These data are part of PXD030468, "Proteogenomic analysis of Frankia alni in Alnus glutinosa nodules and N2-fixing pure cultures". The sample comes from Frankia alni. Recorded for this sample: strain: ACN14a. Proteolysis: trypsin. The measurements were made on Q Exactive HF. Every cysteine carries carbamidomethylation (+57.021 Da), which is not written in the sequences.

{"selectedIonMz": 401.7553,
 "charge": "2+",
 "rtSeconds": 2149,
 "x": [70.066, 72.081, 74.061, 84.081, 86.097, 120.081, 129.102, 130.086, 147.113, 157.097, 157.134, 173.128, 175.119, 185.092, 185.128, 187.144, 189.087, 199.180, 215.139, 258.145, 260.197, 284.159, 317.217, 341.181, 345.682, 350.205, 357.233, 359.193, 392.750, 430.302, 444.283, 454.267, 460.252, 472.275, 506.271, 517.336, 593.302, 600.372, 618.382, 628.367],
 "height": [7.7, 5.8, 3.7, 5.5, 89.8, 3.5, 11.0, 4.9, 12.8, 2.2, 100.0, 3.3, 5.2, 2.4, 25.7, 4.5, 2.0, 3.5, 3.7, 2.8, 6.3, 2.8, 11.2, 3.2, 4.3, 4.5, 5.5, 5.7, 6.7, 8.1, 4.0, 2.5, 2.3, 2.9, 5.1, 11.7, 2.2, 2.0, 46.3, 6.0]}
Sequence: ALTSLGLK
Certainty: 99%
Theoretical neutral mass: 801.4960 Da; Error: +0.1 ppm; Intensity explained: 83%; Bonds covered: 6 of 7; From protein: Large ribosomal subunit protein bL12 (rplL, Q0RRT2); Taxon: Frankia alni; Observed mass: 801.496 Da
Explained peaks: 74.061: imm(T), 84.081: imm(K-NH3), 86.097: imm(L/I), 129.102: y1-H2O, 130.086: y1-NH3, 147.113: y1, 157.134: a2, 185.128: b2, 187.144: int LT-CO, 189.087: int TS, 215.139: int LT, 258.145: int SLG, 260.197: y2, 317.217: y3, 357.233: y7-H2O++, 359.193: int TSLG, 392.750: precursor-H2O++, 430.302: y4, 517.336: y5, 600.372: y6-H2O, 618.382: y6